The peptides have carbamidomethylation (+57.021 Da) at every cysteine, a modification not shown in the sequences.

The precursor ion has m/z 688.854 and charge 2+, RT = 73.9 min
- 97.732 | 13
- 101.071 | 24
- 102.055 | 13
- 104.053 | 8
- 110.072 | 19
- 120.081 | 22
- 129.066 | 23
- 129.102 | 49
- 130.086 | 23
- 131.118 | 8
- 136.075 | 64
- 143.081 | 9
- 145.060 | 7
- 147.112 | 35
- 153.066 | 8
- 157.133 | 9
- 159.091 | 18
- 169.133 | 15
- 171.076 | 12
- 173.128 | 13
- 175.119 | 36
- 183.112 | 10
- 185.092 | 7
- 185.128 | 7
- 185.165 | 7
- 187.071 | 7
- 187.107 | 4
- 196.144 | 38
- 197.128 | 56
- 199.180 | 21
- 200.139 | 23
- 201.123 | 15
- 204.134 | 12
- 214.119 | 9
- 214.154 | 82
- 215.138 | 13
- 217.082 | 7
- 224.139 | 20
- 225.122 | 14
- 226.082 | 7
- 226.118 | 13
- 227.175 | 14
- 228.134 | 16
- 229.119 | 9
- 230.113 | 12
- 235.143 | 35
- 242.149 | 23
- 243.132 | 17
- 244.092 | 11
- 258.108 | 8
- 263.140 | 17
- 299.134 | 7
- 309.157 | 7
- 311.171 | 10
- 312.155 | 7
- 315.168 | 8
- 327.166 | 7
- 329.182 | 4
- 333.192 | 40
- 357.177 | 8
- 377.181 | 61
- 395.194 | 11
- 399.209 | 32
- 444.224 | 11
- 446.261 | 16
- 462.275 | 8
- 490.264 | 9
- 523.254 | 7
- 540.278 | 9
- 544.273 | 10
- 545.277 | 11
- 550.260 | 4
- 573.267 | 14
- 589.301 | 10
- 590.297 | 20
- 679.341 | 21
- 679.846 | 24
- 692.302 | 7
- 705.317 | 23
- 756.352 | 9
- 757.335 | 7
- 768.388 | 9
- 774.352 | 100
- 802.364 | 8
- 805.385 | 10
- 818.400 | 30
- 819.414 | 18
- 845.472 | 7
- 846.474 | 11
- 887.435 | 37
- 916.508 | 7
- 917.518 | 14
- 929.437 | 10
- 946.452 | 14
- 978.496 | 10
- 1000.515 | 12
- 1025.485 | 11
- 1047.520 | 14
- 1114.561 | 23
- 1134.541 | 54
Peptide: QISTQLDQEWK with an M+1 precursor (90%)
Modifications: none; Share of listed intensity explained: 35%; Bonds covered: 8 of 10; Order not fixed by the main ion series: Q1-I2, Q8-E9
Peak assignments:
* 147.112 = y1
* 333.192 = y2
* 590.297 = y4
* 705.317 = y5
* 818.400 = y6
* 946.452 = y7
* 1134.541 = y9
* 242.149 = b2
* 329.182 = b3
* 129.102 = y1-H2O
* 130.086 = y1-NH3
* 444.224 = y3-H2O
* 573.267 = y4-NH3
* 929.437 = y7-NH3
* 224.139 = b2-H2O
* 225.122 = b2-NH3
* 311.171 = b3-H2O
* 312.155 = b3-NH3
* 540.278 = b5-H2O
* 768.388 = b7-H2O
* 1025.485 = b9-H2O
* 101.071 = a1
* 214.154 = a2
* 679.341 = p-H2O²⁺
* 357.177 = int(QLD)
* 102.055 = immonium E
* 159.091 = immonium W
* 679.846 = p-H2O²⁺+i
Probable second peptide in the scan: YVNILPYDHSR, charge 2, m/z 688.85; its peaks: y1 175.119, b2 263.140, b3 377.181, y3 399.209, b4 490.264, y6 774.352, y7 887.435, b8 978.496, y8 1000.515, y9 1114.561

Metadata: The sample is from Mus musculus. The sample: material: whole brain; genotype: wild type (Grb2 fl/fl control). Proteins were cut into peptides with trypsin. MS2 spectra: HCD, acquired on Q Exactive Plus.